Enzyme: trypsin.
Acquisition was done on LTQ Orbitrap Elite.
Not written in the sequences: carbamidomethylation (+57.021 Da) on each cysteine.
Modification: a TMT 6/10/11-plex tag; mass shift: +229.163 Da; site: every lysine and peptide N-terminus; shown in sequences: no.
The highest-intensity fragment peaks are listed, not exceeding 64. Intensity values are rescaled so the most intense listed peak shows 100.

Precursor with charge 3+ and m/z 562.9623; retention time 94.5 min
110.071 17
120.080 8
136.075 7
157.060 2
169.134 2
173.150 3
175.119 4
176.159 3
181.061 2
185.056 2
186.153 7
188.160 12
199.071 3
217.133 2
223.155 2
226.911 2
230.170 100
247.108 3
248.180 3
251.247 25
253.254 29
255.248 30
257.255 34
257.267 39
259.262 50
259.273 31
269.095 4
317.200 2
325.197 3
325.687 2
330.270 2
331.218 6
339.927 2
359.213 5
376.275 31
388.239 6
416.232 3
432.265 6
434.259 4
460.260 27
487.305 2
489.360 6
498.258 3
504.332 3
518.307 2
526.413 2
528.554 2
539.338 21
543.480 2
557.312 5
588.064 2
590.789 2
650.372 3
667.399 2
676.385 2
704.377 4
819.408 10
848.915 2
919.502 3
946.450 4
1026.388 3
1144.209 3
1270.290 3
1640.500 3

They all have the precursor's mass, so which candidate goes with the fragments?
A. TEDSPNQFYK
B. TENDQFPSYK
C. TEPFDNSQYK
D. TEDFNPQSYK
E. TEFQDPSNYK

C, peptide TEPFDNSQYK. Matched b and y ions by option: 4 for A, 4 for B, 8 for C, 4 for D and 4 for E.

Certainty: 99%
Peak annotations: 230.170 tag ion | 376.275 y1 | 460.260 b2 | 539.338 y2 | 819.408 b5 | 120.080 imm(F) | 136.075 imm(Y) | 331.218 b1 | 432.265 a2 | 557.312 b3 | 704.377 b4 | 650.372 y3-NH3 | 667.399 y3 | 676.385 a4 | 325.687 y3-NH3++